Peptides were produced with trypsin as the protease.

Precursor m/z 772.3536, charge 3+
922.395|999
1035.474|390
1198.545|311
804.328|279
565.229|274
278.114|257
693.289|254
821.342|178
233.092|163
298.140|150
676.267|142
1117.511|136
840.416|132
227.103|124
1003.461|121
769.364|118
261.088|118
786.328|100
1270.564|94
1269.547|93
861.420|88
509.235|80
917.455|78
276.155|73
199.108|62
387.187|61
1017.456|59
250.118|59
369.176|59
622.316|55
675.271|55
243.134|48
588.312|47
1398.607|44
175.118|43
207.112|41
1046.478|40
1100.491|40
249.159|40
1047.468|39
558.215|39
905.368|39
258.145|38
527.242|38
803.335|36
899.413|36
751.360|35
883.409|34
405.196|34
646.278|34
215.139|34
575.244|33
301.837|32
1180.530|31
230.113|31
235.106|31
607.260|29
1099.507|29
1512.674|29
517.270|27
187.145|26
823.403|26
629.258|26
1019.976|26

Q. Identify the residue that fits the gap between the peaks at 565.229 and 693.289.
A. The difference is 128.060, which corresponds to glutamine (Q), residue mass 128.059.

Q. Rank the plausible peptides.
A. YNPEAAGTLEAYLTQQC[+57.0215]EEK (99%)

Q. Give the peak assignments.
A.
922.395: y7
1035.474: y8
1198.545: y9
804.328: y6-NH3
565.229: y4
278.114: b2
693.289: y5
821.342: y6
298.140: internal PEA
676.267: y5-NH3
1117.511: b11
227.103: internal PE
261.088: b2-NH3
786.328: b8-H2O
509.235: y8-H2O++
276.155: y2
199.108: internal PE-CO
387.187: y3-H2O
1017.456: y8-H2O
250.118: a2
369.176: internal PEAA
675.271: y5-H2O
243.134: internal LE
1398.607: y11
207.112: internal AY-CO
1046.478: b10
1100.491: b11-NH3
558.215: b5-NH3
905.368: y7-NH3
258.145: y2-H2O
527.242: internal PEAAGT
803.335: y6-H2O
899.413: b9-H2O
405.196: y3
646.278: b6
215.139: internal TL
575.244: b5
1180.530: y9-H2O
230.113: internal TQ
235.106: internal AY
1099.507: b11-H2O
187.145: internal TL-CO
629.258: b6-NH3

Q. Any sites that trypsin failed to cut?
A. There are none.